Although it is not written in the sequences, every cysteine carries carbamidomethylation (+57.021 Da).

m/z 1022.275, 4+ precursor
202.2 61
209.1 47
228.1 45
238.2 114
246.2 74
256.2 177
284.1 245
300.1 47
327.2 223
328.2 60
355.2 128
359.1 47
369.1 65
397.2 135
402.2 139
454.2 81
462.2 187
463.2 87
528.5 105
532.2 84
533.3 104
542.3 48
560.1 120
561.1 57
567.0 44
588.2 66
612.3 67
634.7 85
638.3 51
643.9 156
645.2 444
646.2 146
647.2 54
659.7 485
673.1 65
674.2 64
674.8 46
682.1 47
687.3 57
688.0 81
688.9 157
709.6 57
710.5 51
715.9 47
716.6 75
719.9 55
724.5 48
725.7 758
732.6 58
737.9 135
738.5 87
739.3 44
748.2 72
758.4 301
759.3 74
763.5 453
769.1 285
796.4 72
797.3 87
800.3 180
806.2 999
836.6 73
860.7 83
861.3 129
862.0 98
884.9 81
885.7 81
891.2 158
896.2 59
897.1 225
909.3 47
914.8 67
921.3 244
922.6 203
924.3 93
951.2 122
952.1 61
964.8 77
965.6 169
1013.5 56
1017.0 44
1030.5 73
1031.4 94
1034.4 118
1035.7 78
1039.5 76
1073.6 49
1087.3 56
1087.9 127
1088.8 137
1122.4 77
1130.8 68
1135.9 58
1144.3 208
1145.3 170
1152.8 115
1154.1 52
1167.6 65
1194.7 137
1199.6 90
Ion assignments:
| m/z | ion |
|---|---|
| 246.2 | y2 +AR |
| 402.2 | y4 +GV |
| 588.2 | y6 +GE |
| 645.2 | y7 +G |
| 758.4 | y8 +I |
| 921.3 | y9 +Y |
| 1034.4 | y10 +L |
| 659.7 | y13^2 +PGE |
| 1039.5 | b10 |
| 1167.6 | b11 +Q |
| 1030.5 | b19^2 |
| 725.7 | b20^3 +N |
| 1144.3 | b21^2 +L |
| 763.5 | b21^3 |
| 806.2 | b22^3 +Q |
| 228.1 | y2-18 |
| 327.2 | y3-18 |
| 355.2 | b4-17 |
| 1087.9 | b20^2 or y31^3 |
| 646.2 | y7 13C |
| 759.3 | y8 13C |
Hits: {"SNIGRPLSTLQAHVMDAHMNLQPTGVPGELYIGGEGVAR": "99%"}
Modified residues: none
Molecular formula: C176H285N53O55S2
Matched intensity: 42%
Bonds covered: 14 of 38
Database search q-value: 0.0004
Source protein: Plipastatin synthase subunit B (ppsB, P39846)
Location: 1813-1851
Taxon: Bacillus subtilis
Measured neutral mass: 4085.071 Da
Order not fixed by the main ion series: S1-L10, A12-M19, P23-V26, P27-E29, G34-E35, G36-V37, A38-R39

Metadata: The sample was prepared from Bacillus subtilis subsp. subtilis NCIB 3610 = ATCC 6051 = DSM 10. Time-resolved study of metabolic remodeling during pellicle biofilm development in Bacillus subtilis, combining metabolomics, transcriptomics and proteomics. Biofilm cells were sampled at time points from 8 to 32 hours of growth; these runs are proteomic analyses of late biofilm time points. The sample: strain: NCIB 3610; material: pellicle biofilm cells; time: 28 h. Digestion: trypsin. These are HCD spectra. Fragment tolerance: 0.5 m/z.